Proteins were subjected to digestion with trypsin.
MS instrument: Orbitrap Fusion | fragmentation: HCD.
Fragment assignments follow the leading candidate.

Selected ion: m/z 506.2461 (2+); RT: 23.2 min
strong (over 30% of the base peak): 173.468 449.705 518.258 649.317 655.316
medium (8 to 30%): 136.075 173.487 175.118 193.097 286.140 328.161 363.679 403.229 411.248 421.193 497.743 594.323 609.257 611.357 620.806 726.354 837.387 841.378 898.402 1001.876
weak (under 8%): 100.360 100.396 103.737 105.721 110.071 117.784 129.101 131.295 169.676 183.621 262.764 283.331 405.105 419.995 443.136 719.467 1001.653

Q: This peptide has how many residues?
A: It has 9 residues.

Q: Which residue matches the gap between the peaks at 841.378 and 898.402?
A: Here the gap is 57.024, a match for glycine (G) with its residue mass of 57.021.

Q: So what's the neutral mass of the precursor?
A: 1010.478 Da, from (m/z − 1.00728) × 2.

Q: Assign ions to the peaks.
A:
m/z 110.071: imm(H)
m/z 175.118: y1
m/z 286.140: b3
m/z 328.161: y5++
m/z 363.679: y6++
m/z 403.229: y3
m/z 421.193: y7++
m/z 449.705: y8++
m/z 518.258: y4
m/z 609.257: b6
m/z 655.316: y5
m/z 726.354: y6
m/z 841.378: y7
m/z 898.402: y8

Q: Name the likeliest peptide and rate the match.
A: LGDAHDLDR (confident, 99%)

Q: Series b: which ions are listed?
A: b3 and b6.

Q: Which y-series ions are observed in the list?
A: y1, y3, y4, y5, y6, y7 and y8.

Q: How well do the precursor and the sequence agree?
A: m/z calculated: 506.2463. Resulting error: -0.5 ppm.